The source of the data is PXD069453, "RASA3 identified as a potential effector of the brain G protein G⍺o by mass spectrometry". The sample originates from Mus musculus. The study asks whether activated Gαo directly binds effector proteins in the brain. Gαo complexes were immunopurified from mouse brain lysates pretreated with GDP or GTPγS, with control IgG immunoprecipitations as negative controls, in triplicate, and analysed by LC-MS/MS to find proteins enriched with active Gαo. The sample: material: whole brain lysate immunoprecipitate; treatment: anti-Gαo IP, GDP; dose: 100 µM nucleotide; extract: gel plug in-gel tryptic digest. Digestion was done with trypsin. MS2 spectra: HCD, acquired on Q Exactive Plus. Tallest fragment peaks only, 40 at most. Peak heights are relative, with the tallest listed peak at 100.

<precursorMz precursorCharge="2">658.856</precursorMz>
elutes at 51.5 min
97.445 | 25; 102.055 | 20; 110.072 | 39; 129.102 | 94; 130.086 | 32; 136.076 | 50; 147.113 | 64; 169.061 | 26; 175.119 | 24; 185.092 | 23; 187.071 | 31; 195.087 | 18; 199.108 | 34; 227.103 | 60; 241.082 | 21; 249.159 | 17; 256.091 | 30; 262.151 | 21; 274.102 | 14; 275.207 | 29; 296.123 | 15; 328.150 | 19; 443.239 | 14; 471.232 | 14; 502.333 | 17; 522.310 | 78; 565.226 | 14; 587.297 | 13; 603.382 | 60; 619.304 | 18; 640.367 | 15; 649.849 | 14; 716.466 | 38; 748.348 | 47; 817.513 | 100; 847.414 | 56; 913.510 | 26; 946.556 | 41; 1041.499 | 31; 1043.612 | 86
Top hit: EGSPETLTNLKK
Match probability: 0.99
Close rivals: none
Modifications: none | Intensity explained: 66% | Cleavages seen: 9 of 11 | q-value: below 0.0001 | Precursor neutral mass: 1315.697 Da
Matched peaks:
97.445 | 25 none; 102.055 | 20 a(1); 110.072 | 39 none; 129.102 | 94 y(1)-H2O; 130.086 | 32 y(1)-NH3; 136.076 | 50 none; 147.113 | 64 y(1); 169.061 | 26 b(2)-H2O; 175.119 | 24 none; 185.092 | 23 internal SP; 187.071 | 31 b(2); 195.087 | 18 none; 199.108 | 34 internal PE-CO; 227.103 | 60 internal PE; 241.082 | 21 none; 249.159 | 17 none; 256.091 | 30 b(3)-H2O; 262.151 | 21 none; 274.102 | 14 b(3); 275.207 | 29 y(2); 296.123 | 15 none; 328.150 | 19 internal PET; 443.239 | 14 none; 471.232 | 14 none; 502.333 | 17 y(4); 522.310 | 78 y(9) 2+; 565.226 | 14 none; 587.297 | 13 none; 603.382 | 60 y(5); 619.304 | 18 none; 640.367 | 15 none; 649.849 | 14 prec-H2O 2+; 716.466 | 38 y(6); 748.348 | 47 none; 817.513 | 100 y(7); 847.414 | 56 none; 913.510 | 26 none; 946.556 | 41 y(8); 1041.499 | 31 none; 1043.612 | 86 y(9)